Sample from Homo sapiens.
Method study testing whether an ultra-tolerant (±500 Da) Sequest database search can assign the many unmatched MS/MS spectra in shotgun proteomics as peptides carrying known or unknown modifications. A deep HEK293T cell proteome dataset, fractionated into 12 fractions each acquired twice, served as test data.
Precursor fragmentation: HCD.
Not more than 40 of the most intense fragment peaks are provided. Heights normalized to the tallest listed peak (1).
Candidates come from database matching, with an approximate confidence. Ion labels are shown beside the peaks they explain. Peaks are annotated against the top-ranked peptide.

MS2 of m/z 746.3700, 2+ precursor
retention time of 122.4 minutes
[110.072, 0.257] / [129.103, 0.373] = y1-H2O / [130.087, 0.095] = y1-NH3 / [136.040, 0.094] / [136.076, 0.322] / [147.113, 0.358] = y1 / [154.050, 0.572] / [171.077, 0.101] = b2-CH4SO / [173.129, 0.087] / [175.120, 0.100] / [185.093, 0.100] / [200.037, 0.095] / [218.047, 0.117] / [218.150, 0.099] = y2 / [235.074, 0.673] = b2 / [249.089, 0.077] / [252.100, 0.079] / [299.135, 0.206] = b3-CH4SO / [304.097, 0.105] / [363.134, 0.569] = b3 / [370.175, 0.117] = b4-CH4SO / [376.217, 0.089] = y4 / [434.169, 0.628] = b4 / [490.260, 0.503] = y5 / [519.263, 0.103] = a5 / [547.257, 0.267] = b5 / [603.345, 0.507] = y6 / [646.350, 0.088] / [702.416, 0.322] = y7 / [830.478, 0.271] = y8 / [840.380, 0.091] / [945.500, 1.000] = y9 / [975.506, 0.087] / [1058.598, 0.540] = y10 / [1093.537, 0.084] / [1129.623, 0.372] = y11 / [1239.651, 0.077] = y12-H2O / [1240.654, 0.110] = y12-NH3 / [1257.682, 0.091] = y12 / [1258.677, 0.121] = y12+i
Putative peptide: SM[+15.9949]QAIDQVINSAAK 90%
PTMs: oxidation on M2
Matched intensity: 76%
Protein match: Pyruvate dehydrogenase E1 component subunit beta, mitochondrial (PDHB, P11177)
Position in protein: 116-129
Species: Homo sapiens